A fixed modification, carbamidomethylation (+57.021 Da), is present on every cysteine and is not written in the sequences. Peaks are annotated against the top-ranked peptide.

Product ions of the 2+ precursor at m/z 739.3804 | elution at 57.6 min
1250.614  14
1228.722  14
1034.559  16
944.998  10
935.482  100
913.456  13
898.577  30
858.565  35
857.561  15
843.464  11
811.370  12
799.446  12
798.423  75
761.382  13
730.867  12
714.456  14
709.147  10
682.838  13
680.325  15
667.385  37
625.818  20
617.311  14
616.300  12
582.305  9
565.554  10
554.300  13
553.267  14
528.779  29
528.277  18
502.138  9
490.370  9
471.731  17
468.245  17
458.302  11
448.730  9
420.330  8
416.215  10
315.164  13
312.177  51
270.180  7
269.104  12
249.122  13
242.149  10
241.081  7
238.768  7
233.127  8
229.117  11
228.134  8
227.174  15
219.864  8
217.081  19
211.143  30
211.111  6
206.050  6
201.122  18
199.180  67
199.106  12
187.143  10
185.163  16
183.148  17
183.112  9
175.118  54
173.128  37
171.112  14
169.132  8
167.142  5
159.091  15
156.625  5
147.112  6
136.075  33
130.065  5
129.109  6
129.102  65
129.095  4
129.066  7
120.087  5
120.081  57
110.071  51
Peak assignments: y1 +R at 175.118 | y2 +H at 312.177 | y4 +LE at 554.300 | y5 +L at 667.385 | y6 +M at 798.423 | y7 +H at 935.482 | y7^2 at 468.245 | y8 +V at 1034.559 | y9^2 +E at 582.305 | y10 +S at 1250.614 | y10^2 at 625.818 | y11^2 +N at 682.838 | b2 +LN at 228.134 | b3 +S at 315.164 | b6 +EVH at 680.325 | b7 +M at 811.370 | y10-NH3^2 at 617.311 | b2-NH3 at 211.111 | p-NH3^2 at 730.867 | imm. H at 110.071
Peptide call: LNSEVHMLLEHR
Assignment confidence: 99%
Other contenders: none
Monoisotopic mass: 1476.7507 Da
Precursor mass error: -3.0 ppm
Matched intensity: 38%
Observed mass: 1476.746 Da
Order not shown by the fragments: L9-E10

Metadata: Sample: Homo sapiens. MS2 fragmentation method: HCD.